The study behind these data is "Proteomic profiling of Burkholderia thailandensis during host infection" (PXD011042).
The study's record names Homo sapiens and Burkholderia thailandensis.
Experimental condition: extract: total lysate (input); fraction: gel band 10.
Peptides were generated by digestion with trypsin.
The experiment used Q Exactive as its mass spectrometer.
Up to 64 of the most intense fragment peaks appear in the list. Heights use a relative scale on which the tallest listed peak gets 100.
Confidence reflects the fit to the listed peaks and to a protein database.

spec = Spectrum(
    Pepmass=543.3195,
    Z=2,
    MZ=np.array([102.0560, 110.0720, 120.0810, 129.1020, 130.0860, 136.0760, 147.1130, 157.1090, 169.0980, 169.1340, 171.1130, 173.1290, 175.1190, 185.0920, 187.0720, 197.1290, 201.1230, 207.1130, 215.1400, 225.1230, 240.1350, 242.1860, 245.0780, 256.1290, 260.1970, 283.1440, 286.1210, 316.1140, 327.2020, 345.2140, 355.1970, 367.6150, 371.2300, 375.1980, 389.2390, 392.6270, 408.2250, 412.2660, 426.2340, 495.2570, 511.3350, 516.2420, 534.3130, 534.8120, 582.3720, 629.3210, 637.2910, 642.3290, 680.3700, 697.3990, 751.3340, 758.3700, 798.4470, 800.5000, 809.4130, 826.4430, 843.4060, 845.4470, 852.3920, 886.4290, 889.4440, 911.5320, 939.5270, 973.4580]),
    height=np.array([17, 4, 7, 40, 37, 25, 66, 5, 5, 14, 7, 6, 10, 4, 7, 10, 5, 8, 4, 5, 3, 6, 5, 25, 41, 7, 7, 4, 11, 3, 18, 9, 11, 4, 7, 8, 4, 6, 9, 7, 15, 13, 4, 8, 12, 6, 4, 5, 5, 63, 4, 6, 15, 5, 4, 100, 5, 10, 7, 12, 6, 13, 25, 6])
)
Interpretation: RALAVADEIK
Certainty: 99%
Modified residues: none | Elemental formula: C47H84N14O15 | Calculated mass: 1084.6241 Da | Mass error: +0.4 ppm | Intensity explained: 61% | Protein's organism: Burkholderia thailandensis | Precursor neutral mass: 1084.624 Da
What each peak is: 147.1130 = y1, 260.1970 = y2, 389.2390 = y3, 412.2660 = b4, 511.3350 = b5, 582.3720 = b6, 697.3990 = b7, 826.4430 = b8, 939.5270 = b9, 129.1020 = y1-H2O, 130.0860 = y1-NH3, 242.1860 = y2-H2O, 371.2300 = y3-H2O, 680.3700 = b7-NH3, 809.4130 = b8-NH3, 798.4470 = a8, 911.5320 = a9, 534.3130 = p-H2O(2+), 171.1130 = int. AV, 187.0720 = int. AD, 245.0780 = int. DE, 316.1140 = int. ADE, 102.0560 = immonium E